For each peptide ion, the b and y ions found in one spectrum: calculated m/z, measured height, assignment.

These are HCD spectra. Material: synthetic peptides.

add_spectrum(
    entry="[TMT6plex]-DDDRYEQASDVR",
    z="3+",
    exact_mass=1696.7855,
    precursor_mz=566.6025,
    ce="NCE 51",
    peaks={274.187: (100, "y2"), 175.119: (68, "y1"), 575.251: (24, "b3"), 460.224: (20, "b2"), 345.197: (13, "b1"), 576.262: (8, "b7++"), 366.180: (7, "b4++"), 512.233: (6, "b6++"), 547.283: (3, "y5"), 476.246: (2, "y4"), 804.385: (2, "y7"), 967.448: (2, "y8"), 447.711: (1, "b5++"), 894.415: (1, "b5")}
)

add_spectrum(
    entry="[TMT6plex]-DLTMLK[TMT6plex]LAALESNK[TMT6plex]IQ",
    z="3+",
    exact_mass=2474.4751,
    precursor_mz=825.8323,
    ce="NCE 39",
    peaks={345.197: (100, "b1"), 580.859: (79, "b6++"), 672.920: (56, "b8++"), 559.329: (53, "b3"), 637.401: (45, "b7++"), 708.438: (45, "b9++"), 690.369: (37, "b4"), 458.281: (35, "b2"), 803.453: (28, "b5"), 818.493: (24, "y5"), 1160.711: (21, "b6"), 764.980: (17, "b10++"), 829.502: (17, "b11++"), 1131.657: (17, "y8"), 947.536: (14, "y6"), 1202.694: (14, "y9"), 617.418: (13, "y3"), 1060.620: (12, "y7"), 731.461: (11, "y4"), 147.076: (8, "y1"), 1315.778: (8, "y10"), 930.039: (7, "b13++"), 1344.833: (7, "b8"), 873.018: (6, "b12++"), 260.160: (4, "y2"), 1009.608: (4, "y14++"), 1273.795: (4, "b7"), 837.022: (3, "y11++"), 893.564: (3, "y12++"), 959.084: (3, "y13++"), 1066.150: (3, "y15++"), 1415.870: (3, "b9"), 1657.996: (2, "b11")}
)

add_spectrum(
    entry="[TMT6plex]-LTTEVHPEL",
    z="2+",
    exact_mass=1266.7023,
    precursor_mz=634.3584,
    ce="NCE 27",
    peaks={358.197: (100, "y3"), 910.520: (72, "b6"), 568.811: (38, "b8++"), 773.461: (32, "b5"), 455.763: (28, "b6++"), 674.392: (18, "b4"), 594.325: (8, "y5"), 495.256: (7, "y4"), 504.290: (6, "b7++"), 261.145: (2, "y2"), 343.254: (2, "b1"), 444.302: (1, "b2"), 545.350: (1, "b3")}
)

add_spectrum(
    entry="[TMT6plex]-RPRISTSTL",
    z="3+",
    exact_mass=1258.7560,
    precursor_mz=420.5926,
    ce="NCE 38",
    peaks={132.102: (100, "y1"), 514.314: (38, "b7++"), 233.150: (32, "y2"), 470.798: (28, "b6++"), 320.216: (21, "b3++"), 386.271: (14, "b1"), 564.838: (10, "b8++"), 420.274: (9, "b5++"), 193.639: (6, "b1++"), 376.758: (3, "b4++")}
)

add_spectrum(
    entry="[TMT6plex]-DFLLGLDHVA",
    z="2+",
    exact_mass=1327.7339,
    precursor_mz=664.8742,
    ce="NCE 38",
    peaks={1003.566: (100, "b7"), 605.350: (71, "b3"), 775.455: (56, "b5"), 492.266: (40, "b2"), 718.434: (39, "b4"), 345.197: (26, "b1"), 570.816: (24, "b8++"), 888.539: (18, "b6"), 326.182: (9, "y3"), 189.123: (3, "y2"), 441.209: (2, "y4"), 620.350: (2, "b9++"), 611.315: (1, "y6")}
)

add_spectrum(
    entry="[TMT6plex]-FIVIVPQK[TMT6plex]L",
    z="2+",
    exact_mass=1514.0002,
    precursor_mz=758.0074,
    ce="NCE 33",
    peaks={714.471: (100, "y4"), 692.460: (70, "b8++"), 801.544: (52, "b5"), 702.475: (43, "b4"), 589.391: (38, "b3"), 490.323: (33, "b2"), 377.239: (32, "b1"), 813.540: (28, "y5"), 926.624: (22, "y6"), 1025.692: (22, "y7"), 1138.776: (13, "y8"), 489.360: (9, "y2"), 617.418: (3, "y3"), 357.739: (1, "y4++")}
)

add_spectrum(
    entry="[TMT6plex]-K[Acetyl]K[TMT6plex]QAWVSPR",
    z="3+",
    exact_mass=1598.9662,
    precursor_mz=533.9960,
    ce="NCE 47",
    peaks={478.818: (100, "b4++"), 175.119: (66, "y1"), 443.300: (66, "b3++"), 400.276: (41, "b1"), 272.172: (39, "y2"), 571.858: (38, "b5++"), 379.270: (31, "b2++"), 359.204: (27, "y3"), 458.272: (21, "y4"), 644.352: (19, "y5"), 715.389: (15, "y6"), 843.447: (11, "y7"), 600.856: (10, "y8++"), 621.392: (9, "b6++"), 956.629: (6, "b4"), 713.435: (4, "b8++"), 664.908: (3, "b7++"), 757.534: (2, "b2"), 1200.705: (2, "y8"), 200.642: (1, "b1++")}
)

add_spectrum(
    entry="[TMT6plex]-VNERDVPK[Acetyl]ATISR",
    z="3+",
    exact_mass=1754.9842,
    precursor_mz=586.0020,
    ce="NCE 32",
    peaks={422.230: (100, "b5++"), 814.478: (59, "y7"), 175.119: (51, "y1"), 407.743: (50, "y7++"), 572.324: (38, "b3"), 691.385: (36, "b10++"), 592.841: (30, "y10++"), 547.320: (23, "y5"), 605.343: (22, "b8++"), 640.862: (22, "b9++"), 791.444: (21, "b12++"), 913.547: (21, "y8"), 471.764: (18, "b6++"), 747.927: (16, "b11++"), 364.716: (15, "b4++"), 714.384: (10, "y12++"), 717.425: (10, "y6"), 329.239: (9, "b1"), 1028.573: (8, "y9"), 443.282: (7, "b2"), 476.283: (7, "y4"), 657.362: (4, "y11++"), 262.151: (3, "y2")}
)

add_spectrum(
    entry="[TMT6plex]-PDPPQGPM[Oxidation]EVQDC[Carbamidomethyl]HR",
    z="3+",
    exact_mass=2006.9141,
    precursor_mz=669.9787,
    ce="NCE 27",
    peaks={442.250: (100, "b2"), 622.761: (67, "y10++"), 783.843: (61, "y13++"), 764.414: (60, "b5"), 594.250: (57, "y9++"), 821.435: (50, "b6"), 715.294: (49, "y5"), 539.303: (20, "b3"), 587.235: (20, "y4"), 472.209: (18, "y3"), 814.362: (17, "y6"), 943.405: (15, "y7"), 175.119: (10, "y1"), 407.685: (8, "y6++"), 1244.515: (7, "y10"), 312.178: (5, "y2"), 358.151: (5, "y5++"), 1090.440: (4, "y8"), 1187.493: (4, "y9"), 735.317: (3, "y12++"), 1194.566: (3, "b9"), 545.724: (2, "y8++"), 917.409: (2, "b14++"), 236.608: (1, "y3++")}
)

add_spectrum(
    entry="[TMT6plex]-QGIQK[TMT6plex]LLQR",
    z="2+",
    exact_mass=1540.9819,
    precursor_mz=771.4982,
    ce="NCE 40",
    peaks={175.119: (100, "y1"), 1184.768: (60, "y8"), 358.229: (54, "b1"), 415.250: (37, "b2"), 528.334: (36, "b3"), 656.393: (36, "b4"), 507.329: (33, "b5++"), 416.262: (30, "y3"), 684.442: (30, "b8++"), 563.871: (23, "b6++"), 1013.651: (22, "b5"), 1014.662: (21, "y6"), 620.413: (19, "b7++"), 529.346: (18, "y4"), 1126.735: (17, "b6"), 303.178: (16, "y2"), 564.377: (13, "y7++"), 507.835: (10, "y6++"), 1127.746: (9, "y7"), 592.887: (8, "y8++"), 886.604: (8, "y5"), 1239.819: (7, "b7")}
)

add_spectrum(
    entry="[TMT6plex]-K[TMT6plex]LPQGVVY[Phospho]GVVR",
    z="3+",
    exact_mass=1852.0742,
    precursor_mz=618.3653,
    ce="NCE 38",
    peaks={175.119: (100, "y1"), 350.760: (87, "b2++"), 541.360: (72, "b6++"), 294.218: (71, "b1++"), 740.920: (70, "b9++"), 491.826: (56, "b5++"), 590.895: (54, "b7++"), 463.315: (53, "b4++"), 1153.577: (44, "y10"), 928.465: (34, "y8"), 587.428: (32, "b1"), 790.454: (28, "b10++"), 712.409: (25, "b8++"), 772.375: (23, "y6"), 274.187: (22, "y2"), 700.512: (20, "b2"), 839.989: (20, "b11++"), 673.307: (17, "y5"), 577.292: (13, "y10++"), 871.444: (9, "y7"), 399.286: (7, "b3++"), 1266.661: (7, "y11"), 386.691: (5, "y6++"), 373.256: (3, "y3"), 982.645: (3, "b5"), 1081.713: (3, "b6")}
)

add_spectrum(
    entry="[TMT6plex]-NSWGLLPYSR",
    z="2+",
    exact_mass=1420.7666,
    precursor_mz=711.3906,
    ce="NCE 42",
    peaks={674.346: (100, "b4"), 175.119: (86, "y1"), 787.430: (75, "b5"), 344.213: (62, "b1"), 522.267: (57, "y4"), 431.245: (44, "b2"), 900.514: (23, "b6"), 617.324: (19, "b3"), 262.151: (18, "y2"), 805.457: (18, "y7"), 635.351: (12, "y5"), 1078.568: (11, "y9"), 991.536: (10, "y8"), 425.214: (4, "y3"), 748.435: (4, "y6")}
)